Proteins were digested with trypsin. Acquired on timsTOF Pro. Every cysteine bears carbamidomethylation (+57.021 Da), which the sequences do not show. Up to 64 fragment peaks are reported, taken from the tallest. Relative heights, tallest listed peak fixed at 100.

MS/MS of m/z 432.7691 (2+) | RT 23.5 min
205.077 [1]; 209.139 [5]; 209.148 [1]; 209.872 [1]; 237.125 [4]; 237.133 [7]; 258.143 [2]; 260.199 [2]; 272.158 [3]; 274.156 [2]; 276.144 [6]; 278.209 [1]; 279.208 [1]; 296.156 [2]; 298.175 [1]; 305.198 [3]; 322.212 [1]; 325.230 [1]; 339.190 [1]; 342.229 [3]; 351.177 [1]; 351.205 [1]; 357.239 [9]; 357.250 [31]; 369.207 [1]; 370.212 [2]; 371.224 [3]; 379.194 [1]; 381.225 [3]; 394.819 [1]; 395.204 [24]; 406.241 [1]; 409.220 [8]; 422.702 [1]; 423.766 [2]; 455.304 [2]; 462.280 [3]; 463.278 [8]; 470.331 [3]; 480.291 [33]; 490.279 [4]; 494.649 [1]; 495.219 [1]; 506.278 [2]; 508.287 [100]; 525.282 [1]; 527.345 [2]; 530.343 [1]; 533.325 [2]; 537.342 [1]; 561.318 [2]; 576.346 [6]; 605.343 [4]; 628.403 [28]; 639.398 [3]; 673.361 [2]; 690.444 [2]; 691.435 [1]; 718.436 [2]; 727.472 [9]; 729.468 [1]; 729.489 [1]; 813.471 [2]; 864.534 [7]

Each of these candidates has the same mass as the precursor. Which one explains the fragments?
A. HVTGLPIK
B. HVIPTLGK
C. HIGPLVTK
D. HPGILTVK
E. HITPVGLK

A, i.e. HVTGLPIK. Matches among the b and y ions: 11 for A, 4 for B, 2 for C, 2 for D and 4 for E.

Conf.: near certain
Matched peaks:
209.139: a2
237.133: b2
258.143: internal-VTG
260.199: y2
272.158: internal-TGL
357.250: y3
395.204: b4
423.766: precursor-18^2+
470.331: y4
480.291: a5
490.279: b5-18
508.287: b5
527.345: y5
605.343: b6
628.403: y6
718.436: b7
727.472: y7
864.534: precursor